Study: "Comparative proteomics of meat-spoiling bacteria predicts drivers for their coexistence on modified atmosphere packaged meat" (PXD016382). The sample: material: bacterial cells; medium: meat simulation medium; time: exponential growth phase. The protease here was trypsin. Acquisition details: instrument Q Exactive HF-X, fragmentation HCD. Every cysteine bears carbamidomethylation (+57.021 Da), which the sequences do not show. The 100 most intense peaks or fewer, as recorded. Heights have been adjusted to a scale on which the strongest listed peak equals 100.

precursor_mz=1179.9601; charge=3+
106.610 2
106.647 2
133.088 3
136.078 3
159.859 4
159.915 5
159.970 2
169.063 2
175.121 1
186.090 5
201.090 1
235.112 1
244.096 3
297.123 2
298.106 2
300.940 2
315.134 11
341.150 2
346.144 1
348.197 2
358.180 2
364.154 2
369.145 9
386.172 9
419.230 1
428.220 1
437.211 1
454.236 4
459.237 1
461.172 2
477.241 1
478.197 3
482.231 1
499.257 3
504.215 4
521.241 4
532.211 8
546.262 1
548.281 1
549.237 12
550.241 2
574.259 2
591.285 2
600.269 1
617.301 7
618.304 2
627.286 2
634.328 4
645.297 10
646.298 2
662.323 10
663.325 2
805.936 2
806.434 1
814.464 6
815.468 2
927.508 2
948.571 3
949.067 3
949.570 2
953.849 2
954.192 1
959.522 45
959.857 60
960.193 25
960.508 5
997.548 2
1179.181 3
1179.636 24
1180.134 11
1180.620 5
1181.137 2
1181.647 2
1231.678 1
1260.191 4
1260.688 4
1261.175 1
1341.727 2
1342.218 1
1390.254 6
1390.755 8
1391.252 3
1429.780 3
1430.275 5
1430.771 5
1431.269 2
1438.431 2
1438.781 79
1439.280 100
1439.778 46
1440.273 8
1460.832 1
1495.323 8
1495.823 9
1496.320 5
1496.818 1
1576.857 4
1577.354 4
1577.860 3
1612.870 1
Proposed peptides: {"ANEAYLPPYGTGGSLYLRPFIIGTGDNIGVNAAR": "90%"}
Modified residues: none
Calculated mass: 3536.8052 Da
Explained intensity: 62%
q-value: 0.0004
From protein: Branched-chain-amino-acid aminotransferase (ilvE, A0A1D2K8Z0)
Position in protein: 110-143
Taxon: Brochothrix thermosphacta
Fragment ions:
ion	m/z
Imm-Y	136.078
b2-NH3	169.063
y1	175.121
b2	186.090
internal-EA	201.090
internal-AY	235.112
internal-NE	244.096
b3-H2O	297.123
b3-NH3	298.106
b3	315.134
internal-EAY-H2O	346.144
internal-AYL	348.197
a4	358.180
internal-EAY	364.154
b4-NH3	369.145
b4	386.172
internal-EAYL	477.241
internal-NEAY	478.197
a5	521.241
b5-NH3	532.211
b5	549.237
b5 M+1	550.241
a6	634.328
b6-NH3	645.297
b6-NH3 M+1	646.298
b6	662.323
b6 M+1	663.325
y8	814.464
y8 M+1	815.468
y24++	1231.678
y25++	1260.191
y25++ M+1	1260.688
y26++	1341.727
y26++ M+1	1342.218
y27++	1390.254
y27++ M+1	1390.755
y27++ M+2	1391.252
y28-H2O++	1429.780
y28-H2O++ M+1	1430.275
y28-H2O++ M+2	1430.771
y28-H2O++ M+3	1431.269
y28++	1438.781
y28++ M+1	1439.280
y28++ M+2	1439.778
y28++ M+3	1440.273
y29++	1495.323
y29++ M+1	1495.823
y29++ M+2	1496.320
y29++ M+3	1496.818
y30++	1576.857
y30++ M+1	1577.354
y30++ M+2	1577.860